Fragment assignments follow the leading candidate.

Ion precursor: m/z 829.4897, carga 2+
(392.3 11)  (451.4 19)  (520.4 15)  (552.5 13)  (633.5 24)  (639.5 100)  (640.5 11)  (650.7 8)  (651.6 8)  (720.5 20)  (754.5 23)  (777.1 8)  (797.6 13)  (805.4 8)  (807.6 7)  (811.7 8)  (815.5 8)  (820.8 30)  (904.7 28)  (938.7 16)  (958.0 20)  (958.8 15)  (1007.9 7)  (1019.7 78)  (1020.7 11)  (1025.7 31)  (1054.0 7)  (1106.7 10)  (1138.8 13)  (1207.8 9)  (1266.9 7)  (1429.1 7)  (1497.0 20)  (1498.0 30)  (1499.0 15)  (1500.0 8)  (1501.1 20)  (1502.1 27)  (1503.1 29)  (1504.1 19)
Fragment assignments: 451.4 y1 +K[TMTpro]; 552.5 y2 +T; 639.5 y3 +S; 754.5 y4 +D; 938.7 y6 +LA; 1025.7 y7 +S; 1138.8 y8 +L; 1266.9 y9 +Q; 392.3 b1 +[TMTpro]-S; 520.4 b2 +Q; 633.5 b3 +L; 720.5 b4 +S; 904.7 b6 +LA; 1019.7 b7 +D; 1106.7 b8 +S; 1207.8 b9 +T; 807.6 y5-H2O; 815.5 b5-H2O; 820.8 prec-H2O^2+; 640.5 y3 M+1; 1020.7 b7 M+1
Top hit: [TMTpro]-SQLSLADSTK[TMTpro], 99%
Calculated mass: 1656.9543 Da | Share of listed intensity explained: 64% | Cleavages seen: 8 of 9 | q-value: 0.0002 | Observed mass: 1656.965 Da

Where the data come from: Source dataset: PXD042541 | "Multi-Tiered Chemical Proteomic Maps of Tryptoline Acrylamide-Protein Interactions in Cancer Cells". Sample species: Homo sapiens. Experimental condition: strain: Ramos; material: cells. Proteins were proteolysed with trypsin. Acquired with CID fragmentation. The fragment scans are low resolution (about ±0.5 m/z).